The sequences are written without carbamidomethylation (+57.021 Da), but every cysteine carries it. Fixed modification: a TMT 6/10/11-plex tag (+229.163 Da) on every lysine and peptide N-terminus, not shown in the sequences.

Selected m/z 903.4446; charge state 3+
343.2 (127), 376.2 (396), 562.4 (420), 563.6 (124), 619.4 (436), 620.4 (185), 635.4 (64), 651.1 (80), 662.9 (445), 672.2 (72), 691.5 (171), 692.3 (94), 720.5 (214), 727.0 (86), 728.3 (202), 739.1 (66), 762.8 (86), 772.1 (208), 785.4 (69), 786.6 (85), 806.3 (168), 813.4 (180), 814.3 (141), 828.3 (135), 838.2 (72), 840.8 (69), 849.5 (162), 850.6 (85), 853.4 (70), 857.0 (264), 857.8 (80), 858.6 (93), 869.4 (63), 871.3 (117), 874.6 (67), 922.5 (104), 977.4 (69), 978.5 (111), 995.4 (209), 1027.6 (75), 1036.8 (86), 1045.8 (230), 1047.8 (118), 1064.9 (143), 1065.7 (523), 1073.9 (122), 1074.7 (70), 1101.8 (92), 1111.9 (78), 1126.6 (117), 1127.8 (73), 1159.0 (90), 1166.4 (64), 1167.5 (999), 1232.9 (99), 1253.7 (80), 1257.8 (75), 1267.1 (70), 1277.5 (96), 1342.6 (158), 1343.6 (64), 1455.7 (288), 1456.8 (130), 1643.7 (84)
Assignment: LPTDEDPESEISTSEETGWK
Probability correct: 0.99
Elemental formula: C111[13C]8H184N24[15N]2O45
Calculated mass: 2707.3118 Da
Bond coverage: 13 of 19
Protein match: Transmembrane 9 superfamily member (PECAL_1P15000, A0A8J2SB64)
Location: 308-327
Species: Pelagomonas calceolata
Measured neutral mass: 2707.312 Da
Ion assignments:
mz,ion
376.2,y1
562.4,y2
619.4,y3
720.5,y4
849.5,y5
978.5,y6
1065.7,y7
1253.7,y9
343.2,b1
785.4,b5
1126.6,b8
1342.6,b10
1455.7,b11
728.3,b11 2+
772.1,b12 2+
1643.7,b13
995.4,b16 2+
1045.8,b17 2+
1073.9,b18 2+
1167.5,b19 2+
662.9,b10-H2O 2+
762.8,b12-H2O 2+
813.4,b13-H2O 2+
1064.9,b18-H2O 2+
620.4,y3 M+1
850.6,y5 M+1
1343.6,b10 M+1
1456.8,b11 M+1

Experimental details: The sample was prepared from Pelagomonas calceolata. Conditions of this sample: strain: CCMP1756; material: cells; medium: Aquil synthetic seawater; mixed conditions: iron replete, deplete and resupply at high and low light, day and night, plus pooled reference; fraction: 9. Proteins were digested with trypsin. The instrument in this experiment was LTQ Orbitrap Velos; ions were fragmented by CID. Fragment m/z values are accurate only to about 0.5.